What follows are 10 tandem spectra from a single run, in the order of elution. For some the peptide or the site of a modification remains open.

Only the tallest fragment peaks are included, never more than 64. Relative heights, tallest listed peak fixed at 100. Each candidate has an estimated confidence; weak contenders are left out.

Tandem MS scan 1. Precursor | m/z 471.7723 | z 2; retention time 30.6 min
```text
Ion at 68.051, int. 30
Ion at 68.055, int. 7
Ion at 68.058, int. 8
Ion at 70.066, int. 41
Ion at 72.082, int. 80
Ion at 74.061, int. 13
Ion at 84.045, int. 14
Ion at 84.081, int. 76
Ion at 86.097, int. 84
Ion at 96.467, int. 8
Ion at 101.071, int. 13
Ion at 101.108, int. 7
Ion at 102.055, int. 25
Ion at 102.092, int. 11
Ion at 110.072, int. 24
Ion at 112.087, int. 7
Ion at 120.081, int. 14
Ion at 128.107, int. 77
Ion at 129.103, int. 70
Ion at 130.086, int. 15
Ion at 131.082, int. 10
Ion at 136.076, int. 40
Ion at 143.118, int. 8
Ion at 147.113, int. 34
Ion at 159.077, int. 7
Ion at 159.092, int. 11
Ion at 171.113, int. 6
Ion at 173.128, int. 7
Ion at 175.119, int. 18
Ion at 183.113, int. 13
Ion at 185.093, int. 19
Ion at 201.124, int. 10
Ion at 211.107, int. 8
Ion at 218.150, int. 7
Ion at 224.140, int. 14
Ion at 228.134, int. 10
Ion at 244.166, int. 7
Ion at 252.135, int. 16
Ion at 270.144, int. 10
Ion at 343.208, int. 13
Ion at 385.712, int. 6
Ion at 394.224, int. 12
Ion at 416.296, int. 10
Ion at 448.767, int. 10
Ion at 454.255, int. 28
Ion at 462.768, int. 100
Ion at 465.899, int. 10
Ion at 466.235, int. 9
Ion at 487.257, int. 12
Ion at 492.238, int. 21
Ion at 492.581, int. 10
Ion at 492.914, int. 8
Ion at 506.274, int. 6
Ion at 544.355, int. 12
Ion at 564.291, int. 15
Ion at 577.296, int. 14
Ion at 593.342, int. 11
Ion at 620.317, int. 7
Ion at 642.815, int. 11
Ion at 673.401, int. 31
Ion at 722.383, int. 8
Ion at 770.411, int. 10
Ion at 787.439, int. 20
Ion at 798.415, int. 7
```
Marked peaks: none
First choice: unidentified

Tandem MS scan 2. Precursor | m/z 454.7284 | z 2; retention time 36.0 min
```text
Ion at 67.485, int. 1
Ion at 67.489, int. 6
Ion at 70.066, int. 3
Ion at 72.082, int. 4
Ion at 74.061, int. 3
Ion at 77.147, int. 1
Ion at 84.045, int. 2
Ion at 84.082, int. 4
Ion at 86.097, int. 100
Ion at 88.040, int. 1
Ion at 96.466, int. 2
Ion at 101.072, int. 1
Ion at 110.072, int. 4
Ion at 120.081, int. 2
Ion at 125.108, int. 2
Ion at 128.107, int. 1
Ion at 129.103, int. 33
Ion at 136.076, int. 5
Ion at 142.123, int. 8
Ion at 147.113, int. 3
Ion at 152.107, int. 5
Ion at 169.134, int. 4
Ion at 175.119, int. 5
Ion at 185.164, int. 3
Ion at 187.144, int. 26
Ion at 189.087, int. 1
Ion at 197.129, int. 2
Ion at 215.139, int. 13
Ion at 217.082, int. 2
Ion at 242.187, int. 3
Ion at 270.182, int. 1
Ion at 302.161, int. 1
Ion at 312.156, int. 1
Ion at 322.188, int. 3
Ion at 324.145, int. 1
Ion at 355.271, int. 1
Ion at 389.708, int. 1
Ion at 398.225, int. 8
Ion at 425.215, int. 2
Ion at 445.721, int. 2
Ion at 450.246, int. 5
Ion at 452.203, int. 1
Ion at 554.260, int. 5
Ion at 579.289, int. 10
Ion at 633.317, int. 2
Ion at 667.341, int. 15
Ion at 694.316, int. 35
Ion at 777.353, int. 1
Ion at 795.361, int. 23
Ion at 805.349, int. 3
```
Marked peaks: y1 at 175.119, y2 at 322.188, y3 at 450.246, y4 at 579.289, y5 at 694.316, y6 at 795.361, b2 at 215.139, y6-H2O at 777.353, b2-H2O at 197.129, b3-H2O at 312.156, a2 at 187.144, precursor-H2O++ at 445.721, int(TD-CO) at 189.087, int(TD) at 217.082, immonium T at 74.061, immonium E-H2O at 84.045, immonium L/I at 86.097, immonium D at 88.040, immonium Q at 101.072, immonium F at 120.081
First choice: LTDEQFR (prob. 98%)
Explained intensity: 64%
Order taken from the database: none

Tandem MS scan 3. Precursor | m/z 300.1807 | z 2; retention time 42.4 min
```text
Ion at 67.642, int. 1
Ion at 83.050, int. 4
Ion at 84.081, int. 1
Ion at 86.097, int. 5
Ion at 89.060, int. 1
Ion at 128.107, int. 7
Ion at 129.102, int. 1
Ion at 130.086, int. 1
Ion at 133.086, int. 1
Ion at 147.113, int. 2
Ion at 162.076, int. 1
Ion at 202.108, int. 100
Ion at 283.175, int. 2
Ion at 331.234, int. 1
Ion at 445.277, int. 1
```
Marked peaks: none
First choice: not identified

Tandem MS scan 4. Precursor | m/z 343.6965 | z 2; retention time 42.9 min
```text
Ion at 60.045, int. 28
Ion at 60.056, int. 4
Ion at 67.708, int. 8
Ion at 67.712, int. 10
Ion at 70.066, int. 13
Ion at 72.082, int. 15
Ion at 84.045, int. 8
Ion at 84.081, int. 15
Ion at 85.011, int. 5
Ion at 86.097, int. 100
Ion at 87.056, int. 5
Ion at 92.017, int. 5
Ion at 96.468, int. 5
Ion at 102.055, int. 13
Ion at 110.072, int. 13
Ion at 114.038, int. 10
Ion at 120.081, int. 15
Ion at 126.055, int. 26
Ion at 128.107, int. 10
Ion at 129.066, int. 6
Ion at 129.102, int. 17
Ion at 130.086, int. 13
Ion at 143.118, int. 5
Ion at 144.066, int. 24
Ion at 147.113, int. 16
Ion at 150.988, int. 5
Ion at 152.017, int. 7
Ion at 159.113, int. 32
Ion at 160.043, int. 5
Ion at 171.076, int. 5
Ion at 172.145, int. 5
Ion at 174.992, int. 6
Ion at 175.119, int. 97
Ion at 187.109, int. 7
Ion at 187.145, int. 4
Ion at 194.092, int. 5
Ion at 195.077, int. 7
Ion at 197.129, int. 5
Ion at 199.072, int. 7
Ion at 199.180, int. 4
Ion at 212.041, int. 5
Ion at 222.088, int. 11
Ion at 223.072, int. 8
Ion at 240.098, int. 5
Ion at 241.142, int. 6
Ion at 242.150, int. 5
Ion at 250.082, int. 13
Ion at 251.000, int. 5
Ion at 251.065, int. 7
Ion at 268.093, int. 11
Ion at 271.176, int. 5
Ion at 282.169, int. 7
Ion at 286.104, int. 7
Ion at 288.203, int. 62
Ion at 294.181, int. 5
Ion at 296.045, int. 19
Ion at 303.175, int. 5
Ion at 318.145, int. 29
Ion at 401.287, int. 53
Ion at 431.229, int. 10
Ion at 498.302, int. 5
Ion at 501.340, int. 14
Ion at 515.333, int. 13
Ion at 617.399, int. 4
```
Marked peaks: none
First choice: no reliable match

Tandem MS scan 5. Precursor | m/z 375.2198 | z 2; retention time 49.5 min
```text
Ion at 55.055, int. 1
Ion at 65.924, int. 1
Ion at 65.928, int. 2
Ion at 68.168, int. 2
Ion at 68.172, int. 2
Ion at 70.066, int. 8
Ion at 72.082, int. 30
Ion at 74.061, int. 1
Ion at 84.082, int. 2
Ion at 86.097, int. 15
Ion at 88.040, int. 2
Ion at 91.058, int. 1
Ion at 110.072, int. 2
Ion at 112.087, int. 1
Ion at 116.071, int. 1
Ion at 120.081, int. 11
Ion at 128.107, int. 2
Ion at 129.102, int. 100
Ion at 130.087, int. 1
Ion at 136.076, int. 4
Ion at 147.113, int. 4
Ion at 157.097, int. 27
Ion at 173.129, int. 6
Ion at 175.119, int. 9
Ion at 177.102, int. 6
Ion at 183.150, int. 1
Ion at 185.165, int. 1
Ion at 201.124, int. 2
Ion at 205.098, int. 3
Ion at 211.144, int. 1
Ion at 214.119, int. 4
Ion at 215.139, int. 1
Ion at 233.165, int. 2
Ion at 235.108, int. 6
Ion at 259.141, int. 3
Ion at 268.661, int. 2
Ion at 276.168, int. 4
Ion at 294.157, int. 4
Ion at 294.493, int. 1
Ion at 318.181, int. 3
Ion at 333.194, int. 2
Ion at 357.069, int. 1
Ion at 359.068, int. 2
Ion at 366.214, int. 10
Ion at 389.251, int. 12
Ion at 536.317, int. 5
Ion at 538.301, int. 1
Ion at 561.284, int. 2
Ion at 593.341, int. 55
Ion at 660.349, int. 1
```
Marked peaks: y1 at 175.119, y2 at 276.168, y3 at 389.251, y4 at 536.317, y4++ at 268.661, y5 at 593.341, b2 at 157.097, b3 at 214.119, y2-NH3 at 259.141, a2 at 129.102, precursor-H2O++ at 366.214, int(GF-CO) at 177.102, int(GF) at 205.098, int(IT) at 215.139, int(GFI) at 318.181, immonium V at 72.082, immonium T at 74.061, immonium L/I at 86.097, immonium R-NH3 at 112.087, immonium F at 120.081
First choice: GVGFITR (prob. 75%)

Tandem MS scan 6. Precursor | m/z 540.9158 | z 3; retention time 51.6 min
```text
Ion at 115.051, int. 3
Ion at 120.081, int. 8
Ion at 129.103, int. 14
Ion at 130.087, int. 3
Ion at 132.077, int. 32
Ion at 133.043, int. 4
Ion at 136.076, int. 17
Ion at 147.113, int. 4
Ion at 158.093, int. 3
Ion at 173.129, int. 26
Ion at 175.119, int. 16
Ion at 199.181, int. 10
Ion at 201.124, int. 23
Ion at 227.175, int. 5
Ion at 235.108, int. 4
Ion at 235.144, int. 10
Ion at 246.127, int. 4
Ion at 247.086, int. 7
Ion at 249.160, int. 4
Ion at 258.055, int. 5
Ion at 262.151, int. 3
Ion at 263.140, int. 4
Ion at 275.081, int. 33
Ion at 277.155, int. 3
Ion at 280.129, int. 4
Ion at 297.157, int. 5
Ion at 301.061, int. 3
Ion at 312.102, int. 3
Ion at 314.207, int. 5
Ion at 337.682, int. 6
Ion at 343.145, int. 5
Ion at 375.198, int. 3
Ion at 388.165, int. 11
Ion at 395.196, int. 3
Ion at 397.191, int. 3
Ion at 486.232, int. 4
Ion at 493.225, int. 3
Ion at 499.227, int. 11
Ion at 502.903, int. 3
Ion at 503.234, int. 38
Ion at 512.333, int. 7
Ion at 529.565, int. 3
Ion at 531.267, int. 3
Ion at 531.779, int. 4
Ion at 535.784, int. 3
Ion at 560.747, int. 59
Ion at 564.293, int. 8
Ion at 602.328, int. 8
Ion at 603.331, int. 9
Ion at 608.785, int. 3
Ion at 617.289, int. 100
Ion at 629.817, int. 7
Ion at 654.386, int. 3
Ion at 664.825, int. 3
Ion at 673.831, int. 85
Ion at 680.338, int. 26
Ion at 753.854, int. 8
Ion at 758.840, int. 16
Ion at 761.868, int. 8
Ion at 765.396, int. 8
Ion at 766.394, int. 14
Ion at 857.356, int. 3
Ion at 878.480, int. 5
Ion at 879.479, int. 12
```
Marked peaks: y1 at 175.119, y5++ at 337.682, y6++ at 395.196, y8++ at 503.234, y9++ at 560.747, y10++ at 617.289, y11++ at 673.831, y12++ at 753.854, y12+++ at 502.903, b2 at 275.081, b3 at 388.165, y1-NH3 at 158.093, y11-H2O++ at 664.825, b2-NH3 at 258.055, a2 at 247.086, int(LL-CO) at 199.181, int(LL) at 227.175, immonium C(cam) at 133.043
First choice: NC(cam)LLDSEDEVRDR (prob. 99%)
Explained intensity: 53%
Order taken from the database: S6-E7, E9-D12

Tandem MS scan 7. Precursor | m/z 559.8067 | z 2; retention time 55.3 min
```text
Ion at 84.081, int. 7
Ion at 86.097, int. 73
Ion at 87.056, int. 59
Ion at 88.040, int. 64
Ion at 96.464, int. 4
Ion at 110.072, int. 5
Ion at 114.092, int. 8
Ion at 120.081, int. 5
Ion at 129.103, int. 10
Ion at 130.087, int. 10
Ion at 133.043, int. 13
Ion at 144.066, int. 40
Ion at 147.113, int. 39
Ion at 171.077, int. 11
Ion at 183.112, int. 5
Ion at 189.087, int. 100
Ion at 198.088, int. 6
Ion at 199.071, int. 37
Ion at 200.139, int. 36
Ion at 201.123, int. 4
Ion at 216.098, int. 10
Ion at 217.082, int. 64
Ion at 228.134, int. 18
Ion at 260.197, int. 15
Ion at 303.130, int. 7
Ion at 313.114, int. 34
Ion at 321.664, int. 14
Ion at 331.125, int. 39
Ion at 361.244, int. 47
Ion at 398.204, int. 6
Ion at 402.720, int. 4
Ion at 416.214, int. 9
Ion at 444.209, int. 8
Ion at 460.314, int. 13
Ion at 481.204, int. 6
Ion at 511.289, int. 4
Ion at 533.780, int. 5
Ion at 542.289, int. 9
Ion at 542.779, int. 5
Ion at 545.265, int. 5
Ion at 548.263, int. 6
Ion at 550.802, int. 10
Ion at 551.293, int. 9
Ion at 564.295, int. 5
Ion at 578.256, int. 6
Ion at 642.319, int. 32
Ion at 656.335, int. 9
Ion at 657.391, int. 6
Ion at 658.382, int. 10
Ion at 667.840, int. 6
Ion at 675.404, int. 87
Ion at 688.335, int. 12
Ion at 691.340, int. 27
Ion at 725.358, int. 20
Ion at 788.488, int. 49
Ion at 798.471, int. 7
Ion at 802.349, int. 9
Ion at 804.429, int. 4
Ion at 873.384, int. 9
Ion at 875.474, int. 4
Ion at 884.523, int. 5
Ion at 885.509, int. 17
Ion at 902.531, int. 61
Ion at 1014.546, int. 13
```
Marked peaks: y1 at 147.113, y2 at 260.197, y4 at 460.314, y6 at 675.404, b2 at 201.123, b4 at 444.209, y1-H2O at 129.103, y1-NH3 at 130.087, y6-H2O at 657.391, y6-NH3 at 658.382, y9-NH3 at 1014.546, b2-H2O at 183.112, a4 at 416.214, precursor-H2O++ at 550.802, precursor-NH3++ at 551.293, immonium K-NH3 at 84.081, immonium L/I at 86.097, immonium D at 88.040
First choice: SLDQQSTVIK (prob. 75%)

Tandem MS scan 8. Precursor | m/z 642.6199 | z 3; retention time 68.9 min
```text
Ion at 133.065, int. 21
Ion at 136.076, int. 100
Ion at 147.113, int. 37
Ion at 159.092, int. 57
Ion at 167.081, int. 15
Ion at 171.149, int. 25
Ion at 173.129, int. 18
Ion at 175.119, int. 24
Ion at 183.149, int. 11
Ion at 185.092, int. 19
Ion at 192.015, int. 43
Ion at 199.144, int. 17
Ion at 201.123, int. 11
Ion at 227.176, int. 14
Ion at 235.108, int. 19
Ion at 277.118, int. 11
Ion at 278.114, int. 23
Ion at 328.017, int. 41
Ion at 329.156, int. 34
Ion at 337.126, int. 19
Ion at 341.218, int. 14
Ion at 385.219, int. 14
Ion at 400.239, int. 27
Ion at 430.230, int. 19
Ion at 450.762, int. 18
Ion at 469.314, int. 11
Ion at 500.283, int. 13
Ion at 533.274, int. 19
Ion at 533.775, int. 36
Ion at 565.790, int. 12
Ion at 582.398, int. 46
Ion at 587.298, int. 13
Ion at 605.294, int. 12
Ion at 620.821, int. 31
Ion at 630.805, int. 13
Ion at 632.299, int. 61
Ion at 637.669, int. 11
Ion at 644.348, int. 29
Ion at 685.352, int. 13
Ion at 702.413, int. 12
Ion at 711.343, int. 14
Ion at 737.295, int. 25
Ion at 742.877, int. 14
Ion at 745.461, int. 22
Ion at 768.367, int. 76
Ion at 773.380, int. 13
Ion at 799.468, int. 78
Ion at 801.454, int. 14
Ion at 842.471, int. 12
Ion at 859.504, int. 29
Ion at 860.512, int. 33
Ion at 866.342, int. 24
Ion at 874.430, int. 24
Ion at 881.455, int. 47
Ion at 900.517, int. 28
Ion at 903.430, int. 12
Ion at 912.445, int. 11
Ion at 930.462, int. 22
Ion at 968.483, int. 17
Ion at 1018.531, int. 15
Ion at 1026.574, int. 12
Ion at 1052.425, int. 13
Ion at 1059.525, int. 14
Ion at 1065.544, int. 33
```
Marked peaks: y1 at 147.113, y4 at 430.230, y6 at 737.295, y7 at 866.342, y8 at 1052.425, b5 at 605.294, b7 at 773.380, b8 at 874.430, a2 at 235.108, immonium W at 159.092
First choice: DFDKVPATWEM(ox)C(cam)PADK (prob. 90%)
Explained intensity: 15%
Order taken from the database: D1-V5, P6-A7, M11-C12, P13-D15

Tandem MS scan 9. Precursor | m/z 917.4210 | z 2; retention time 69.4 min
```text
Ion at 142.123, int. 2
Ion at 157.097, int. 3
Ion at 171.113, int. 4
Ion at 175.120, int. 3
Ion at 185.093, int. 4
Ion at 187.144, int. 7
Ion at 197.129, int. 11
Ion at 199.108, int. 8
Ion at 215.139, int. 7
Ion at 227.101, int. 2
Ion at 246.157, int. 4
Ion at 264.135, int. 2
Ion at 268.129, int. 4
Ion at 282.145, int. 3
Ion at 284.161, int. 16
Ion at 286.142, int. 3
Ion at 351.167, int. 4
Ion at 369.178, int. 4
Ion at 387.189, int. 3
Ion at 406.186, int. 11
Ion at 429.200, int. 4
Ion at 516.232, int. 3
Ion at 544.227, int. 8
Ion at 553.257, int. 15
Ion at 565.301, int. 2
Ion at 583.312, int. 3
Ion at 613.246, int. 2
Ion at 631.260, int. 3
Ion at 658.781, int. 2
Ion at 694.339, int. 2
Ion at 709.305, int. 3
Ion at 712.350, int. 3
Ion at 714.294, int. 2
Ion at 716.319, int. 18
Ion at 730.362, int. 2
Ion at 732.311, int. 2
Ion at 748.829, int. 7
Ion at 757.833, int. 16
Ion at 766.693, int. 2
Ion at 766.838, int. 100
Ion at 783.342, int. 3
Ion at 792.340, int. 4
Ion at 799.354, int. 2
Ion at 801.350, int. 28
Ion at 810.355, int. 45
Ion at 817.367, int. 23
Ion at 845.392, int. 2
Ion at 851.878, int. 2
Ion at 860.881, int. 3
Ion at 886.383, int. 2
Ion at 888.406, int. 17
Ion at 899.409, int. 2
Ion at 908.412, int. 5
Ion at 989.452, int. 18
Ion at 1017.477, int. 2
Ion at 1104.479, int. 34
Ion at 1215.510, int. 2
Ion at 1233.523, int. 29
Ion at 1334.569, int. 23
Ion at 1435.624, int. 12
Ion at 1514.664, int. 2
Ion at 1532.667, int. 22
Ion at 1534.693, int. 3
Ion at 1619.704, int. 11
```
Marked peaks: none
First choice: no reliable match

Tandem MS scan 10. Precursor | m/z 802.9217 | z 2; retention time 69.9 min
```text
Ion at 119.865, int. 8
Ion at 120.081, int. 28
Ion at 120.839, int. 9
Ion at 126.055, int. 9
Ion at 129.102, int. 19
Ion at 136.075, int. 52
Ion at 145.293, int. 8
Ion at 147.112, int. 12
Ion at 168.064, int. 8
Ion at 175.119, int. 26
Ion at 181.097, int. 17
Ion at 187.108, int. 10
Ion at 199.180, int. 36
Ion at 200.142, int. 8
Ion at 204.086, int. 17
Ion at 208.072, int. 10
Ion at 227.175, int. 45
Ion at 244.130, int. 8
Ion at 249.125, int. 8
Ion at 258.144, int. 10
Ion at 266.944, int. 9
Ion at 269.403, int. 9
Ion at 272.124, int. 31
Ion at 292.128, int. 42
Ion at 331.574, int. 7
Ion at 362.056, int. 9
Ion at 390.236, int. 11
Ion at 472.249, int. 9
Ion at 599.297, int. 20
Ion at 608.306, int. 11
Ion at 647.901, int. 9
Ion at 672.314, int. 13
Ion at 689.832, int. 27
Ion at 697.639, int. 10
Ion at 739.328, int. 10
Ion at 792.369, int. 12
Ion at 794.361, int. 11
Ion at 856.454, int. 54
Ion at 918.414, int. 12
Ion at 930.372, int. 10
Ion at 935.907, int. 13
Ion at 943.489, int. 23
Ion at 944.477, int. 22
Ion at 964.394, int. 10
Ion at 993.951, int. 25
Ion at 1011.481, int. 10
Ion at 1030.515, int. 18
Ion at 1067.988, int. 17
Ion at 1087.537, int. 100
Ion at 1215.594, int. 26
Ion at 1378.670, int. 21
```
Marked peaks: y1 at 175.119, y8 at 856.454, y9 at 943.489, y9++ at 472.249, y10 at 1030.515, y11 at 1087.537, y12 at 1215.594, y12++ at 608.306, y13 at 1378.670, y13++ at 689.832, b2 at 227.175, b3 at 390.236, y12-H2O++ at 599.297, a2 at 199.180, int(SSP) at 272.124, int(YQ) at 292.128, immonium Y at 136.075
First choice: LLYQGSSPDEGALVR (prob. 90%)
Explained intensity: 58%
Order taken from the database: P8-V14

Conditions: The study's record names Caenorhabditis briggsae and Pristionchus pacificus. Gravid adult lysate immunoprecipitation; short SDS-PAGE run, in-gel trypsin digestion, StageTip desalting; nano-LC C18 94 min gradient on Q Exactive Plus, top 10 data-dependent acquisition, label-free quantification with MaxQuant. Experimental condition: material: whole animals (gravid adults); genotype: wild type; treatment: IgG control (rabbit IgG); time: adult; extract: immunoprecipitation. The digest was prepared with trypsin. These are HCD spectra acquired on Q Exactive Plus.